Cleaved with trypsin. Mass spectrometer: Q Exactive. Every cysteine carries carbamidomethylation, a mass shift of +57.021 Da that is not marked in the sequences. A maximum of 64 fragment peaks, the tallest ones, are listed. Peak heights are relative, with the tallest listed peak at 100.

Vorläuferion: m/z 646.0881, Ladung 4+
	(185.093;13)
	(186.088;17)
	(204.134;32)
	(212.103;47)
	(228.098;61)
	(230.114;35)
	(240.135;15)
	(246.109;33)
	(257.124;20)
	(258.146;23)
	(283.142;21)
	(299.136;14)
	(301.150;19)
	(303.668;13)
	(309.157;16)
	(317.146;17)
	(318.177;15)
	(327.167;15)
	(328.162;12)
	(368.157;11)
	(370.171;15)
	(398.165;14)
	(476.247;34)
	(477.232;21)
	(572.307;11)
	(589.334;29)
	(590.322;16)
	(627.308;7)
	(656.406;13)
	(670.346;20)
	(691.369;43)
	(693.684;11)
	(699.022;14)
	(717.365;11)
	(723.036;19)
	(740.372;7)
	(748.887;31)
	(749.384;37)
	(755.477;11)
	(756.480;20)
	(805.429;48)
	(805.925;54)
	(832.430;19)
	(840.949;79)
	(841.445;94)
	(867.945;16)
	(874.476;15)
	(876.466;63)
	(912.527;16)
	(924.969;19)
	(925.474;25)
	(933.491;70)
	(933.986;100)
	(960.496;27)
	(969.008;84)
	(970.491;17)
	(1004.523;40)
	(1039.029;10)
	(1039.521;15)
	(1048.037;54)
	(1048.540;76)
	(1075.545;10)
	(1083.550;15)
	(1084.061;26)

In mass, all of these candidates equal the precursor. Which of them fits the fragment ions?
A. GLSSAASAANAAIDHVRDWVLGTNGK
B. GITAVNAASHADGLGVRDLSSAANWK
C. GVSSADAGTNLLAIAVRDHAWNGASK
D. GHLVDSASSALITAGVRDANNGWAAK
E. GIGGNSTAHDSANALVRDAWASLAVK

GLSSAASAANAAIDHVRDWVLGTNGK, labeled A.

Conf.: 99%
Fragment assignments:
186.088: AN internal
204.134: y2
228.098: SSA-H2O internal
230.114: y5-NH3^2
240.135: b3-H2O
246.109: SSA internal
257.124: AAN internal
258.146: b3
301.150: y3-NH3
317.146: SSAA internal
318.177: y3
327.167: b4-H2O
328.162: AANA internal
476.247: y5
572.307: y6-NH3
589.334: y6
627.308: b8-H2O
691.369: y12^2
699.022: y20^3
740.372: y13-NH3^2
748.887: y13^2
749.384: y13^2 M+1
805.429: y14^2
805.925: y14^2 M+1
832.430: y15-NH3^2
840.949: y15^2
841.445: y15^2 M+1
867.945: y16-NH3^2
874.476: y8
876.466: y16^2
924.969: y17-NH3^2
925.474: y17-NH3^2 M+1
933.491: y17^2
933.986: y17^2 M+1
960.496: y18-NH3^2
969.008: y18^2
1004.523: y19^2
1039.029: y20-H2O^2
1039.521: y20-NH3^2
1048.037: y20^2
1048.540: y20^2 M+1
1083.550: y21^2
1084.061: y21^2 M+1